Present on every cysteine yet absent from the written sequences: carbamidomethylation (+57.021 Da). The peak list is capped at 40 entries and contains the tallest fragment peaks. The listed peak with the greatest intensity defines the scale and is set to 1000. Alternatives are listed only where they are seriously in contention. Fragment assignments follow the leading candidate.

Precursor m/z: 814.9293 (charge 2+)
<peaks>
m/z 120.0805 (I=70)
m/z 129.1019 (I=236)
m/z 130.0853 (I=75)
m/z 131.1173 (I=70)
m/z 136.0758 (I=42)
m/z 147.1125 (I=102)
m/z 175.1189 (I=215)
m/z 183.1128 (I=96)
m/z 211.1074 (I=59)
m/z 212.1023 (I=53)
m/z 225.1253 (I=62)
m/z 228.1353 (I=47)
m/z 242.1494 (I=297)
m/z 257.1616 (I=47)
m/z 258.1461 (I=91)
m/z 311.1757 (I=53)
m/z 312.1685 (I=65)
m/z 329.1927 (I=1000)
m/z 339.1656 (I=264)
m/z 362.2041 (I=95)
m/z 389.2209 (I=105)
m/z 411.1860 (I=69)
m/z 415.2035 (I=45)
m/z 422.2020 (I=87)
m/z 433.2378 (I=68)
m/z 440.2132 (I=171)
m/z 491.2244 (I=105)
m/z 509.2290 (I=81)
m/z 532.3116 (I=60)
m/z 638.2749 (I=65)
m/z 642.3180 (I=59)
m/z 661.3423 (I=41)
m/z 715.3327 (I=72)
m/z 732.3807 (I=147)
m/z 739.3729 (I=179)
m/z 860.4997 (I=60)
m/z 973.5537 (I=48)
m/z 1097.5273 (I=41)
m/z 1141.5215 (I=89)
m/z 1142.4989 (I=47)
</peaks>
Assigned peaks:
  147.1125 y1 +K
  362.2041 y3 +SQ
  433.2378 y4 +A
  532.3116 y5 +V
  661.3423 y6 +E
  732.3807 y7 +A
  860.4997 y8 +K
  973.5537 y9 +L
  211.1074 b2 +[Glu->pyro-Glu]-EV
  339.1656 b3 +Q
  440.2132 b4 +T
  1097.5273 b10
  129.1019 y1-H2O
  130.0853 y1-NH3
  257.1616 y2-H2O
  258.1461 y2-NH3
  422.2020 b4-H2O
  509.2290 b5-H2O
  638.2749 b6-H2O
  183.1128 a2
  311.1757 a3
Candidate sequences:
1) [Glu->pyro-Glu]-EVQTSELKAEVASQK (moderate)
Neutral mass: 1627.844 Da

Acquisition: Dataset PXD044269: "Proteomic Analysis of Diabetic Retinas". Species of origin: Mus musculus. Conditions of this sample: strain: C57BL/6J; material: retina; extract: global proteome (no glycan enrichment). The digest was prepared with trypsin. Data were collected with HCD fragmentation on LTQ Orbitrap Velos.